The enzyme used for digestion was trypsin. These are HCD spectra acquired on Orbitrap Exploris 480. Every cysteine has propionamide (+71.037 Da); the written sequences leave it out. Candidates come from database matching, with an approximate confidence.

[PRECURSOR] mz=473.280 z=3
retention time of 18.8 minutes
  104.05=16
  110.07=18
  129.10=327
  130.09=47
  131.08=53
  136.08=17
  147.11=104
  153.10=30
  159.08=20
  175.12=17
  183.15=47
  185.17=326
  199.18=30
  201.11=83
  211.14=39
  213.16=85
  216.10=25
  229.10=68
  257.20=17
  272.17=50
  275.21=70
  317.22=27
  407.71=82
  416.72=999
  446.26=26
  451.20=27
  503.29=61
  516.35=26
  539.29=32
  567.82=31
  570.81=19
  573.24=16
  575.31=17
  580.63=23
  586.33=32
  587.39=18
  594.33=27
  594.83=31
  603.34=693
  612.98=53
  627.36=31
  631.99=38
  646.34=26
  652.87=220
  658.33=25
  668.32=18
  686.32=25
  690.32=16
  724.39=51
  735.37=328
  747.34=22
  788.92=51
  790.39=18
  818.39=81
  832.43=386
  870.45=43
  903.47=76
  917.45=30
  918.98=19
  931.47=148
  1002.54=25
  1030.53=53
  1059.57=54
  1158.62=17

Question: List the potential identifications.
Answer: LVAERDFAGAIKK
Confidence: 99%

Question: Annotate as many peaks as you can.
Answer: 129.10: y1-H2O, 130.09: y1-NH3, 147.11: y1, 185.17: a2, 213.16: b2, 257.20: y2-H2O, 275.21: y2, 407.71: b7-NH3++, 516.35: y5, 567.82: y10++, 587.39: y6, 594.33: y11-H2O++, 594.83: y11-NH3++, 603.34: y11++, 627.36: b12-H2O++, 652.87: y12++, 1002.54: a10, 1030.53: b10
Another precursor seems to contribute: IPMTGEGLK/2 at m/z 473.26, with 211.14: b2, 317.22: y3, 446.26: y4, 503.29: y5, 686.32: b7, 735.37: y7, 832.43: y8